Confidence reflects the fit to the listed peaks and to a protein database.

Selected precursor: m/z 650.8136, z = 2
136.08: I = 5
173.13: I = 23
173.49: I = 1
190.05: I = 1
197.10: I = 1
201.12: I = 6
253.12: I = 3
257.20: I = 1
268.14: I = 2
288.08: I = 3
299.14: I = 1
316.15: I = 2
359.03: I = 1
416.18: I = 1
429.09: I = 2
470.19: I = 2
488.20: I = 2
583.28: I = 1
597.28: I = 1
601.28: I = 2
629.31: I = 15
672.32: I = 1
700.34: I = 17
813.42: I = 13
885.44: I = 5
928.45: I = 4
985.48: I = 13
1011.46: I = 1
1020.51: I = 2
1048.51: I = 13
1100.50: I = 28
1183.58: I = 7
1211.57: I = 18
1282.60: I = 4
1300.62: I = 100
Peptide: SLDGDLAGRYYA
Confidence: 99%
Molecular formula: C57H85N15O20
Error: +2.4 ppm
Matched intensity: 95%
Bonds covered: 9 of 11
Species: Homo sapiens
Residues whose order the peaks leave open: S1-L2, G8-R9
Assignments:
136.08: I = 5 Y immonium
173.13: I = 23 a2
173.49: I = 1 ?
190.05: I = 1 ?
197.10: I = 1 ?
201.12: I = 6 b2
253.12: I = 3 y2
257.20: I = 1 ?
268.14: I = 2 ?
288.08: I = 3 internal DGD
299.14: I = 1 ?
316.15: I = 2 b3
359.03: I = 1 ?
416.18: I = 1 y3
429.09: I = 2 ?
470.19: I = 2 b5-H2O
488.20: I = 2 b5
583.28: I = 1 b6-H2O
597.28: I = 1 b11-H2O++
601.28: I = 2 b6
629.31: I = 15 y5
672.32: I = 1 b7
700.34: I = 17 y6
813.42: I = 13 y7
885.44: I = 5 b9
928.45: I = 4 y8
985.48: I = 13 y9
1011.46: I = 1 ?
1020.51: I = 2 a10
1048.51: I = 13 b10
1100.50: I = 28 y10
1183.58: I = 7 a11
1211.57: I = 18 b11
1282.60: I = 4 ?
1300.62: I = 100 precursor

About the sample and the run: The sample was taken from Homo sapiens. Conditions of this sample: run type: fraction series; strain: SK-N-MC expressing HLA-A*02:01; material: cells; health: Ewing sarcoma; treatment: untreated; extract: HLA class I peptides (bb7.2 immunoprecipitation); fraction: 9. No protease was used to prepare these peptides. Acquisition was done on Orbitrap Fusion.